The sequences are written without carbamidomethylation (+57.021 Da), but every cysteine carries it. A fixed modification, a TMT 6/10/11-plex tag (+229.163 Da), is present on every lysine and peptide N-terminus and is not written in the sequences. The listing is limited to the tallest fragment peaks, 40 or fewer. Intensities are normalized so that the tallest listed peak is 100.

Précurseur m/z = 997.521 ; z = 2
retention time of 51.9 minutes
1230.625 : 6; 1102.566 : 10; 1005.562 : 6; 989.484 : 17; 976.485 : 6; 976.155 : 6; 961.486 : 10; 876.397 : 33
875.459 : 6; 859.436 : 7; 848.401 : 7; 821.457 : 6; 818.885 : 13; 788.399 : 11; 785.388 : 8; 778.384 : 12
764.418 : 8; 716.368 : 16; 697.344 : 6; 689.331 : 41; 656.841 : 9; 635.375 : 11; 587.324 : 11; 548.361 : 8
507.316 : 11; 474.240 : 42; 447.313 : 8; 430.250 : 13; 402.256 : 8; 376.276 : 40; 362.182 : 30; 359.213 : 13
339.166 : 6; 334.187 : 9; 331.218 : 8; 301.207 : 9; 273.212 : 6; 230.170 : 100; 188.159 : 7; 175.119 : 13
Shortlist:
1. EDLECLIQEQMK, 99%
PTMs: only the fixed ones
Calculated mass: 1993.0266 Da
Bonds covered: 11 of 11
Protein match: Gamma-adducin (Add3, Q62847)
Neutral mass: 1993.027 Da
Residues whose order the peaks leave open: none
Ions assigned:
230.170  cleaved tag
331.218  a1
359.213  b1
376.276  y1
474.240  b2
507.316  y2
587.324  b3
635.375  y3
716.368  b4
764.418  y4
848.401  a5
876.397  b5
961.486  a6
989.484  b6
1005.562  y6
1102.566  b7
1230.625  b8

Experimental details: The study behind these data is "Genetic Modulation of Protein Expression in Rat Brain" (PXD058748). The sample under study is from Rattus norvegicus. Digestion enzyme: trypsin. Note that the data were acquired on Orbitrap Fusion with HCD fragmentation.